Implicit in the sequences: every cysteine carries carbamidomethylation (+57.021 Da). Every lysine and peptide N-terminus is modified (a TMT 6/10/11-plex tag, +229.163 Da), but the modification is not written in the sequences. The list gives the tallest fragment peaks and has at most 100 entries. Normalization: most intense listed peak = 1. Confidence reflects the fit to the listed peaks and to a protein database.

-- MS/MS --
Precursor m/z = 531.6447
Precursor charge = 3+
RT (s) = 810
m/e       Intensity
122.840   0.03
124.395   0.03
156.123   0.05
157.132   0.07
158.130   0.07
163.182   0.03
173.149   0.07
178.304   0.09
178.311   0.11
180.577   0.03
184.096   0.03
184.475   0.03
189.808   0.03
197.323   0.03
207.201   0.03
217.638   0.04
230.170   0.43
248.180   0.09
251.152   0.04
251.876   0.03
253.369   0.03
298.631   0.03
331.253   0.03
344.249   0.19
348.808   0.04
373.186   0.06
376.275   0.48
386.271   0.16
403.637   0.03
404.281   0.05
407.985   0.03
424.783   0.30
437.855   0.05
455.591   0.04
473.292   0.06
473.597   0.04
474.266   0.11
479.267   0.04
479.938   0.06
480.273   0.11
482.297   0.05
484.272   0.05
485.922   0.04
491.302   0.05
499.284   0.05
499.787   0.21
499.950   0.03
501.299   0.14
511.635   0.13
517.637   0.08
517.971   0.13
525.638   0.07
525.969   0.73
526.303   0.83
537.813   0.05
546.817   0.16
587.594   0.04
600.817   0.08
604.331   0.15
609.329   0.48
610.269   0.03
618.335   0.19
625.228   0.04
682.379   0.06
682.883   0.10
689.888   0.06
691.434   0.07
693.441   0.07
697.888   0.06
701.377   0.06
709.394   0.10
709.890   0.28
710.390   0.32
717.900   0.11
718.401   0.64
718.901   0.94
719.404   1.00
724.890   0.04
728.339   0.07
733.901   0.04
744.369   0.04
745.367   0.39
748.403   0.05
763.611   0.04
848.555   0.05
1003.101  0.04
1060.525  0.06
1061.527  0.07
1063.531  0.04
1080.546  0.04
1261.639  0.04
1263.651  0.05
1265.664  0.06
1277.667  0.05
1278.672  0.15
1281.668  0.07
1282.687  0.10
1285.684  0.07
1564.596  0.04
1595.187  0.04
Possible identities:
* RDEDKDK (99%)
Calculated mass: 1591.9138 Da; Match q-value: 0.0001; Protein: Sodium/potassium-transporting ATPase subunit beta-1 (Atp1b1, P14094); Location: 218-224; Observed mass: 1591.912 Da
Fragment ions: 230.17 whole tag | 251.15 b2^2 | 373.19 b4^2 | 376.28 y1 | 386.27 b1 | 424.78 y3^2 | 473.29 y2-H2O | 482.30 y4^2 | 484.27 b2-NH3 | 491.30 y2 | 501.30 b2 | 525.64 p-H2O^3 | 525.97 p-NH3^3 | 526.30 p-NH3^3 isotope | 537.81 y5-H2O^2 | 546.82 y5^2 | 600.82 b6-NH3^2 | 604.33 y6^2 | 609.33 b6^2 | 728.34 b4-NH3 | 745.37 b4 | 848.56 y3

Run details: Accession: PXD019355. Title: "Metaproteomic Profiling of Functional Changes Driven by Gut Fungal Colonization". The material is from Mus musculus. Enzymatic digestion was performed using trypsin. Data were collected with HCD fragmentation on Orbitrap Fusion Lumos.